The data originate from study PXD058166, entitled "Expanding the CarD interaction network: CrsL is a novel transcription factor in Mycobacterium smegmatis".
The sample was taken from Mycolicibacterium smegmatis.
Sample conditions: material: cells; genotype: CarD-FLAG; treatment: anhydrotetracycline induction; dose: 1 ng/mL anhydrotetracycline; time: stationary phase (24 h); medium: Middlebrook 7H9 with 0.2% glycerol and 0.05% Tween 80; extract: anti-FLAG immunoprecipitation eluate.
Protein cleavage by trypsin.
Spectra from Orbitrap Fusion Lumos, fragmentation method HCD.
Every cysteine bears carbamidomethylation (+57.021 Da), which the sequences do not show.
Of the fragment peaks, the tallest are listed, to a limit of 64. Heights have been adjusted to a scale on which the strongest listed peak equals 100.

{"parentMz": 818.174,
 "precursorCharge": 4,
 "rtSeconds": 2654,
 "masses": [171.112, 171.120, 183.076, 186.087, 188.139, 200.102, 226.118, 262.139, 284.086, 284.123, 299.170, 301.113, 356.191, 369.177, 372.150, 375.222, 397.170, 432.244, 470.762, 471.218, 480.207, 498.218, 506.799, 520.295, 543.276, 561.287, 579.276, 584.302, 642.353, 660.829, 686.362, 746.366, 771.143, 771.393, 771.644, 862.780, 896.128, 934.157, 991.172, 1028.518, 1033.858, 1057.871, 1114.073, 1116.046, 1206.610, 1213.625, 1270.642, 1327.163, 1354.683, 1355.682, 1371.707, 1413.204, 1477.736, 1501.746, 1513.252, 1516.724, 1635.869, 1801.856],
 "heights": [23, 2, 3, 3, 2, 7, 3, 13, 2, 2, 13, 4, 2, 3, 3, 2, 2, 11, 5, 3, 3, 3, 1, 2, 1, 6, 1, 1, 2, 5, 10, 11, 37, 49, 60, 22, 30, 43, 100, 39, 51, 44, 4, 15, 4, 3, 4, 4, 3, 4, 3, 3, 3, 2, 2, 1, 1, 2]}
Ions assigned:
262.139: y2
375.222: y3
432.244: y4
561.287: y5
746.366: y7
1371.707: y13
686.362: y13 2+
1116.046: y21 2+
896.128: y25 3+
991.172: y28 3+
1033.858: y29 3+
171.112: b2
299.170: b3
356.191: b4
471.218: b5
584.302: b6
470.762: b9 2+
520.295: b10 2+
543.276: y5-H2O
1354.683: y13-NH3
1477.736: y28-NH3 2+
186.087: QG internal
200.102: AQ internal
284.123: PAD internal
301.113: QGD internal
372.150: AQGD internal
1355.682: y13-NH3 isotope
Putative peptide: VAQGDLTVRVPADNAEYVGVRDVVGQEGLDK - very likely
Modifications: none; Formula: C140H229N41O49; Monoisotopic mass: 3268.6688 Da; Intensity explained: 48%; Backbone bonds with an ion: 13 of 30; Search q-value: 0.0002; Source protein: RNA polymerase-binding transcription factor CarD (carD, A0R561); Species: Mycolicibacterium smegmatis; Order taken from the database: V1-A2, T7-R9, P11-V18, G19-V24, G25-Q26, D30-K31